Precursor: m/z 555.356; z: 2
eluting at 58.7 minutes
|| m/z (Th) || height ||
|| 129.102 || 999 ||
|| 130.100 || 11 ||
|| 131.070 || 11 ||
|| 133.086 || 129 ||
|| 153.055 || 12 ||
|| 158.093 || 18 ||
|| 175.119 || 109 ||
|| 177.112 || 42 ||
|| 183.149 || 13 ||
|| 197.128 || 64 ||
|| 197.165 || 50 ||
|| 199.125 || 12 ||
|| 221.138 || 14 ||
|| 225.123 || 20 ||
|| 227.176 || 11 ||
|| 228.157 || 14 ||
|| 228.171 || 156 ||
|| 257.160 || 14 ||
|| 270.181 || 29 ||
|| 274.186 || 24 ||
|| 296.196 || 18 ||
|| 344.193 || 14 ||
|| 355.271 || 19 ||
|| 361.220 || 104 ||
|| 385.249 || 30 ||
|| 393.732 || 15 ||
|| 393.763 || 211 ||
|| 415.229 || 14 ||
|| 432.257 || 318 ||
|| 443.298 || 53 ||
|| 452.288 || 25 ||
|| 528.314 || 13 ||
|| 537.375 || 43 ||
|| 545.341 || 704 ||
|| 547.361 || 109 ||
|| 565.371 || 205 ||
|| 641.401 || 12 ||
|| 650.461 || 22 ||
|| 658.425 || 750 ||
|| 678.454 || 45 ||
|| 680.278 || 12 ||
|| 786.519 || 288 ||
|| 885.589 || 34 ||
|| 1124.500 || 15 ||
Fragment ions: 158.093 -> y1-NH3 | 175.119 -> y1 | 197.128 -> a2 | 225.123 -> b2 | 227.176 -> int LL | 228.171 -> int VK | 257.160 -> y2-NH3 | 274.186 -> y2 | 296.196 -> a3 | 344.193 -> y3-NH3 | 355.271 -> int KLL | 361.220 -> y3 | 385.249 -> y7-NH3++ | 393.763 -> y7++ | 415.229 -> y4-NH3 | 432.257 -> y4 | 443.298 -> y8++ | 452.288 -> b4 | 528.314 -> y5-NH3 | 537.375 -> a5 | 545.341 -> y5 | 547.361 -> b5-H2O | 565.371 -> b5 | 641.401 -> y6-NH3 | 650.461 -> a6 | 658.425 -> y6 | 678.454 -> b6 | 786.519 -> y7 | 885.589 -> y8
Best candidate: [Gln->pyro-Glu]-QIVKLLASVR
P(correct): 99%
Also possible: nothing close
Modifications: cyclisation to pyroglutamate on the N-terminus
Molecular formula: C51H92N14O13
Matched intensity: 71%
Bonds covered: 8 of 9
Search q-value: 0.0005
Protein: PAX3- and PAX7-binding protein 1 (PAXBP1, Q9Y5B6)
Order not shown by the fragments: Q1-I2

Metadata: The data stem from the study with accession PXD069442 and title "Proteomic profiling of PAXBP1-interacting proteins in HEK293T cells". The sample was taken from Homo sapiens. Recorded for this sample: strain: HEK293T; material: cells; extract: in-gel tryptic digest of gel slices. Enzyme: trypsin. Data were collected with HCD fragmentation on Orbitrap Fusion.